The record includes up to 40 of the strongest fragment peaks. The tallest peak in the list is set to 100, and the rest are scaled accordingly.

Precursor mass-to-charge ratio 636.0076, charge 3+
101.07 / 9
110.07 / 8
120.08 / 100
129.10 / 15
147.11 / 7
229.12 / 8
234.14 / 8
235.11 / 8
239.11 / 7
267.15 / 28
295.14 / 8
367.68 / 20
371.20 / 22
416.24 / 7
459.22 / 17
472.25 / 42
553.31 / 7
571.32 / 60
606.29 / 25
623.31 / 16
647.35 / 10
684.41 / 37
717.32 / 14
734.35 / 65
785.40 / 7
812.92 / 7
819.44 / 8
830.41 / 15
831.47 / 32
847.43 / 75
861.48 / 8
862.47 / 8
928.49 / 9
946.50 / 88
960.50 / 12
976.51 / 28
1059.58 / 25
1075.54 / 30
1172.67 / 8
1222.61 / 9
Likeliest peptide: KSNEFQLIDFLVTHSK 0.99
Explained intensity: 85%; Bonds covered: 12 of 15; Organism: Cellulophaga lytica; Observed mass: 1905.001 Da
Annotation: 120.08 -> imm. F; 946.50 -> y8; 847.43 -> b7; 734.35 -> b6; 571.32 -> y5; 472.25 -> y4; 684.41 -> y6; 831.47 -> y7; 1075.54 -> b9; 1059.58 -> y9; 606.29 -> b5; 371.20 -> y3; 367.68 -> b6^2; 459.22 -> b4; 129.10 -> y1-H2O; 830.41 -> b7-NH3; 717.32 -> b6-NH3; 1222.61 -> b10; 101.07 -> imm. Q; 928.49 -> y8-H2O; 110.07 -> imm. H; 1172.67 -> y10; 234.14 -> y2; 819.44 -> a7; 229.12 -> internal ID; 147.11 -> y1; 553.31 -> y5-H2O; 239.11 -> internal TH; 416.24 -> y7^2

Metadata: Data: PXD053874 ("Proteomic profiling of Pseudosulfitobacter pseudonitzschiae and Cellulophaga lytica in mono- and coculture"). The study's record names Cellulophaga lytica and Pseudosulfitobacter pseudonitzschiae. Sample details: material: cells from agar colonies; medium: RMAR agar (1.2% agar). Proteins were cut into peptides with trypsin. Data were collected with HCD fragmentation on Orbitrap Exploris 480.